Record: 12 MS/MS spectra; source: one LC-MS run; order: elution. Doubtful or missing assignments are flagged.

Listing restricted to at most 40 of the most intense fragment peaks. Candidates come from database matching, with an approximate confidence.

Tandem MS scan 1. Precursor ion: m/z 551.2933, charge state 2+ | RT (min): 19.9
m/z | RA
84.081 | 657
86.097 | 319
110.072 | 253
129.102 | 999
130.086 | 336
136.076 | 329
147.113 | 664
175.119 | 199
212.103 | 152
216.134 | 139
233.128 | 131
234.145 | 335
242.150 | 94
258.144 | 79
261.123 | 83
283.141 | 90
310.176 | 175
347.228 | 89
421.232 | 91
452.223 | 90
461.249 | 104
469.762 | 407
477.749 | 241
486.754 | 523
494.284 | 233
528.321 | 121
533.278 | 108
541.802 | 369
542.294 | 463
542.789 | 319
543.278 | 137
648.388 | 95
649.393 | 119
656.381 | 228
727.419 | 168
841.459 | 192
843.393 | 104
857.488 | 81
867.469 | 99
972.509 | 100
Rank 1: YPNAGAGAKPR (99%)
Modified residues: none; Formula: C48H76N16O14; Cleavages seen: 6 of 10
Labelled peaks: 84.081: K-NH3 immonium; 136.076: Y immonium; 175.119: y(1); 233.128: a(2); 261.123: b(2); 283.141: internal PNA; 421.232: y(9) 2+; 461.249: y(10)-NH3 2+; 469.762: y(10) 2+; 528.321: y(5); 542.294: parent-H2O 2+; 656.381: y(7); 727.419: y(8); 841.459: y(9)

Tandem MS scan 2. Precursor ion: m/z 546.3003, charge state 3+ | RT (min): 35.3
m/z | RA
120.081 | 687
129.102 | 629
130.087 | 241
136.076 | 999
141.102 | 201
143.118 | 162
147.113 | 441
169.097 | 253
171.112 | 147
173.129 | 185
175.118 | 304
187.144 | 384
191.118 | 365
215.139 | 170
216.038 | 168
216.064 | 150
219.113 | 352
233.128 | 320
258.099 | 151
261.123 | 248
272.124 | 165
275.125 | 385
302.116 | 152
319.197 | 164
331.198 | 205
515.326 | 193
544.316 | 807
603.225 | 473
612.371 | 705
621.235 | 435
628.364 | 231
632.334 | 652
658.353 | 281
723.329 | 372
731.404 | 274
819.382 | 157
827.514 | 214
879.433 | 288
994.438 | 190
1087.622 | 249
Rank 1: FAYPAPYTTRPPKK (90%)
Modified residues: none; Formula: C79H117N19O19; Cleavages seen: 5 of 13
Labelled peaks: 120.081: F immonium; 129.102: y(1)-H2O; 130.087: y(1)-NH3; 136.076: Y immonium; 147.113: y(1); 191.118: a(2); 219.113: b(2); 544.316: y(9) 2+; 628.364: y(11) 2+; 827.514: y(7); 1087.622: y(9)

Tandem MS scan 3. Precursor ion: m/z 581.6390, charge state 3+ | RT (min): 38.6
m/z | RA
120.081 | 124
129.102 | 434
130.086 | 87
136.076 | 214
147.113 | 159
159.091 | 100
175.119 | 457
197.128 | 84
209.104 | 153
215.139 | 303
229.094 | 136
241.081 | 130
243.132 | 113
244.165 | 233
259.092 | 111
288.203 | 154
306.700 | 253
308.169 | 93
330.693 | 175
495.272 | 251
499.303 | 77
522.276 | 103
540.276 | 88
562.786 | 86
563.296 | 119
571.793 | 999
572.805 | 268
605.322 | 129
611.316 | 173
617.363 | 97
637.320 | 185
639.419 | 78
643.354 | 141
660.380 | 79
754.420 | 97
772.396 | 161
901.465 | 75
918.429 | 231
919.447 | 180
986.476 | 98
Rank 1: KNNIPFQM(+15.99)HTVELR (90%)
Modified residues: oxidation on M8; Formula: C76H123N23O22S; Cleavages seen: 5 of 13
Labelled peaks: 120.081: F immonium; 175.119: y(1); 288.203: y(2); 605.322: y(10)-CH4SO 2+; 617.363: y(5); 637.320: y(10) 2+; 754.420: y(6)

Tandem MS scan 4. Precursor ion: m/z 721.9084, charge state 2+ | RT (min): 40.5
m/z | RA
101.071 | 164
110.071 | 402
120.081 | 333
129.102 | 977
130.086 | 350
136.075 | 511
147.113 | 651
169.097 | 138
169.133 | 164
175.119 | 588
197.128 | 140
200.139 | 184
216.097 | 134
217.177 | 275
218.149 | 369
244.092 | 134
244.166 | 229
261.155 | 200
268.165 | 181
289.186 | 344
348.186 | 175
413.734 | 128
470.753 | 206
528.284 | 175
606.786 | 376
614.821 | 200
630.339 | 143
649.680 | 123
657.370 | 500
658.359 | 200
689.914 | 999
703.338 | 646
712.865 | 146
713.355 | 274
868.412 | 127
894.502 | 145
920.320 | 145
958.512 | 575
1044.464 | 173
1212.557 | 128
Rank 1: RNVM(+15.99)ILTNPVAAK (99%)
Modified residues: oxidation on M4; Formula: C62H111N19O18S; Cleavages seen: 6 of 12
Labelled peaks: 129.102: y(1)-H2O; 130.086: y(1)-NH3; 147.113: y(1); 200.139: y(2)-H2O; 218.149: y(2); 268.165: internal PVA; 289.186: y(3); 413.734: b(7)-H2O 2+; 470.753: b(8)-H2O 2+; 528.284: b(9) 2+; 630.339: b(5); 689.914: parent-CH4SO 2+; 958.512: b(8)

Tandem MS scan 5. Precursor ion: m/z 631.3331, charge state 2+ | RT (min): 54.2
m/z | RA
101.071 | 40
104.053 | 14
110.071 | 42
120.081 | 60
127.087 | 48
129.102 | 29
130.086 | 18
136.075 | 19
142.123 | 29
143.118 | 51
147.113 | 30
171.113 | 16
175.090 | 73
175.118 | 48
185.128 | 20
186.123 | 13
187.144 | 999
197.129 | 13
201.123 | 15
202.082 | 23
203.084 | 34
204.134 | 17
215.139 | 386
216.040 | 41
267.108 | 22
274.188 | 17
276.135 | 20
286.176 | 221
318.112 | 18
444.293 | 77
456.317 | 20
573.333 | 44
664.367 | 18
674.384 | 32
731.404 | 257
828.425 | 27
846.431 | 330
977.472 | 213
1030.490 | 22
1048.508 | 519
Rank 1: HEAFLPYSLGK (90%)
Modified residues: none; Formula: C60H88N14O16; Cleavages seen: 4 of 10
Labelled peaks: 110.071: H immonium; 120.081: F immonium; 129.102: y(1)-H2O; 130.086: y(1)-NH3; 136.075: Y immonium; 147.113: y(1); 186.123: y(2)-H2O; 204.134: y(2); 267.108: b(2); 664.367: y(6)

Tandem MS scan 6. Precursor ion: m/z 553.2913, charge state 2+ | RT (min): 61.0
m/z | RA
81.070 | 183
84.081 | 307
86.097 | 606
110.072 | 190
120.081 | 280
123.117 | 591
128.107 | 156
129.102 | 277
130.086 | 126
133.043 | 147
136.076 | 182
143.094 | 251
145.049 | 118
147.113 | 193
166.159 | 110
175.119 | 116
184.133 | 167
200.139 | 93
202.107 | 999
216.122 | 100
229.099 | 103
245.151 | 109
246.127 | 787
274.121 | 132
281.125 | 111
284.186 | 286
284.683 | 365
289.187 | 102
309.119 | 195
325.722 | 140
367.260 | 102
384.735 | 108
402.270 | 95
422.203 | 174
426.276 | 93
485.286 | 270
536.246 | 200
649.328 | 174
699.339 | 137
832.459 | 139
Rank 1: C(+57.02)LEGMILAAK (90%)
Modified residues: carbamidomethylation on C1; Formula: C47H84N12O14S2; Cleavages seen: 4 of 9
Labelled peaks: 84.081: K-NH3 immonium; 86.097: L/I immonium; 129.102: y(1)-H2O; 130.086: y(1)-NH3; 133.043: a(1); 147.113: y(1); 200.139: y(2)-H2O; 246.127: a(2); 274.121: b(2); 289.187: y(3); 402.270: y(4); 832.459: y(8)

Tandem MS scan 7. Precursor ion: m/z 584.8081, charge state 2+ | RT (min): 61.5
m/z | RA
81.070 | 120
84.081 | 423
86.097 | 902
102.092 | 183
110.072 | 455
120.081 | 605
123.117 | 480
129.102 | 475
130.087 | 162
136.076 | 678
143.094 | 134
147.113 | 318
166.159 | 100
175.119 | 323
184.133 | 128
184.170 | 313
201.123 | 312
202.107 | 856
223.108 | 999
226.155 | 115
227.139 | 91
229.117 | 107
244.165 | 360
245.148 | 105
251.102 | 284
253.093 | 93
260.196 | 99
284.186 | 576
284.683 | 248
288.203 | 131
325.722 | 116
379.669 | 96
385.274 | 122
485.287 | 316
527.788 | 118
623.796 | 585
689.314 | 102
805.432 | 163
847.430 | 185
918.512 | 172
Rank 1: SYLDTSLEIK (90%)
Modified residues: none; Formula: C52H85N11O19; Cleavages seen: 4 of 9
Labelled peaks: 84.081: K-NH3 immonium; 86.097: L/I immonium; 129.102: y(1)-H2O; 130.087: y(1)-NH3; 136.076: Y immonium; 147.113: y(1); 223.108: a(2); 251.102: b(2); 260.196: y(2); 805.432: y(7); 918.512: y(8)

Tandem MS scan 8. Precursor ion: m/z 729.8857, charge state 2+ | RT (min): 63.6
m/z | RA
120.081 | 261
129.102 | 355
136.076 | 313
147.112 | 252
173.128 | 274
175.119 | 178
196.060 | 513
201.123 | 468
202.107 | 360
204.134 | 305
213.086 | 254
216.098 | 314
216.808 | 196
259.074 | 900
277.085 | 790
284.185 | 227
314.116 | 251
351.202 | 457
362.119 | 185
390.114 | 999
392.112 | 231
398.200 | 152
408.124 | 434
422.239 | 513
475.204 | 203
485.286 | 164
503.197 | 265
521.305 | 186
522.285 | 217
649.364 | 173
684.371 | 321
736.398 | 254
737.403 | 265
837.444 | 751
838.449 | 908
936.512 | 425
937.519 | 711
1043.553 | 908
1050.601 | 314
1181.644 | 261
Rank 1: ISSQPYVFGYVAK (90%)
Modified residues: none; Formula: C70H103N15O19; Cleavages seen: 4 of 12
Labelled peaks: 120.081: F immonium; 129.102: y(1)-H2O; 136.076: Y immonium; 147.112: y(1); 173.128: a(2); 201.123: b(2); 398.200: b(4)-H2O; 522.285: y(9) 2+; 684.371: y(6); 1043.553: y(9)
Looks chimeric with: EM(+15.99)MLVTSGAVAFGK (2+, m/z 728.86): 204.134: y(2); 277.085: b(2); 351.202: y(3); 408.124: b(3); 422.239: y(4); 521.305: y(5); 649.364: y(7); 736.398: y(8); 837.444: y(9); 936.512: y(10)

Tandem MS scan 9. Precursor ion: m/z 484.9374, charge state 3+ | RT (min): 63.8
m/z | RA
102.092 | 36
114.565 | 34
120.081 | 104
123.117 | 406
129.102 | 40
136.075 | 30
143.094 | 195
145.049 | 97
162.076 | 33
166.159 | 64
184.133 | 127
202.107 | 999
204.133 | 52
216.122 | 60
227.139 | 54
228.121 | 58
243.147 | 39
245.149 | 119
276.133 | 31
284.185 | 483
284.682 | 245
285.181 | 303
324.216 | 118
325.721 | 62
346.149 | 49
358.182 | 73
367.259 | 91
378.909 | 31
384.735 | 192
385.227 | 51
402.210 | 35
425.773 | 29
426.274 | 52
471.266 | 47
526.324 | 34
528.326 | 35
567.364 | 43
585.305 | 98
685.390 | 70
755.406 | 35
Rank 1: RSNLNIFQYIGK (90%)
Modified residues: none; Formula: C66H105N19O18; Cleavages seen: 5 of 11
Labelled peaks: 120.081: F immonium; 129.102: y(1)-H2O; 136.075: Y immonium; 204.133: y(2); 358.182: b(3); 471.266: b(4); 585.305: b(5); 755.406: y(6)

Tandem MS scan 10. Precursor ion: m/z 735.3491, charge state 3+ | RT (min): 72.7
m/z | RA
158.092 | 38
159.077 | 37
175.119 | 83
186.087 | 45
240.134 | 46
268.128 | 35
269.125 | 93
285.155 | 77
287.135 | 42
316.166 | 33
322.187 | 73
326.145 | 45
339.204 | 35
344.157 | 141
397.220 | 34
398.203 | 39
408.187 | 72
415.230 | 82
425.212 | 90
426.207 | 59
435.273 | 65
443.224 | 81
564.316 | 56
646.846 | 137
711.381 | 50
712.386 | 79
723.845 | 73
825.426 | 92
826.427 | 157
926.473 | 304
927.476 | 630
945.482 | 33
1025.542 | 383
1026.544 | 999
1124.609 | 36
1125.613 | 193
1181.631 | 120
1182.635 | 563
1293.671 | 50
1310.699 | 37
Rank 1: C(+57.02)QQVLEPPYDEMFAAHLR (60%); or APSDTTNGTSSSKGSSHNKGQR (10%)
More than one sequence is compatible with the scan.
Labelled peaks for the leading candidate: 158.092: y(1)-NH3; 175.119: y(1); 723.845: y(12) 2+
Looks chimeric with: GTQGVVTNFEIFR (2+, m/z 734.38): 159.077: b(2); 287.135: b(3); 322.187: y(2); 344.157: b(4); 435.273: y(3); 443.224: b(5); 564.316: y(4); 711.381: y(5); 825.426: y(6); 926.473: y(7); 1025.542: y(8); 1124.609: y(9); 1181.631: y(10)

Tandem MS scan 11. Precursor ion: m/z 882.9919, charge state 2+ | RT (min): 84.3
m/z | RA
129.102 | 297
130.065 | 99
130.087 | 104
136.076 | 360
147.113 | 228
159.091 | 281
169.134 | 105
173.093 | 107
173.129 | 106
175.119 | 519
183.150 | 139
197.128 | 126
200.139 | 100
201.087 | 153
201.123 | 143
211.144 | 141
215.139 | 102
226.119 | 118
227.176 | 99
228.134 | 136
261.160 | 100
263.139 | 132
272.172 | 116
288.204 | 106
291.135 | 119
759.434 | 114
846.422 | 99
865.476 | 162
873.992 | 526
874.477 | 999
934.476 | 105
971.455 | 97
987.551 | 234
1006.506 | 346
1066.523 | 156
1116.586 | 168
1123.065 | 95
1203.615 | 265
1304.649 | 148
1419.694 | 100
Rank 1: QNRFEIVYNLLSLR (60%)
Labelled peaks: 136.076: Y immonium; 175.119: y(1); 288.204: y(2); 873.992: parent-H2O 2+; 874.477: parent-NH3 2+

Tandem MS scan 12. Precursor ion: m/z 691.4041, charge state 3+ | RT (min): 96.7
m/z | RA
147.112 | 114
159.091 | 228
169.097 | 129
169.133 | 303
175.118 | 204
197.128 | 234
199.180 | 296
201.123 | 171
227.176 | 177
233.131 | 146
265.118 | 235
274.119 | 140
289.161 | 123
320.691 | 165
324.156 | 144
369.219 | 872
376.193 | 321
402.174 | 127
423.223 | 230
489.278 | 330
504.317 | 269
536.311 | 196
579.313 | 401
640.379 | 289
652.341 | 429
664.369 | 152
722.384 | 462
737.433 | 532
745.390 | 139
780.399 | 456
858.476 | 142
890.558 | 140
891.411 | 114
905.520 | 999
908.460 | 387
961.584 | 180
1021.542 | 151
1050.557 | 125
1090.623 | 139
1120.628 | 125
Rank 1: MSTLLQALPVLPAPPAVTPR (90%)
Modified residues: none; Formula: C95H162N24O25S; Cleavages seen: 6 of 19
Labelled peaks: 175.118: y(1); 320.691: y(6) 2+; 369.219: y(7) 2+; 640.379: y(6); 737.433: y(7); 745.390: b(7); 858.476: b(8); 905.520: y(9)
Looks chimeric with: IISWQPPEVIQQYLSGGR (3+, m/z 691.04): 227.176: b(2); 289.161: y(3); 376.193: y(4); 489.278: y(5); 652.341: y(6); 780.399: y(7); 908.460: y(8); 1021.542: y(9); 1050.557: b(9)

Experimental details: Sample organism: Mus musculus. Enzymatic digestion was performed using trypsin. The experiment used HCD for fragmentation.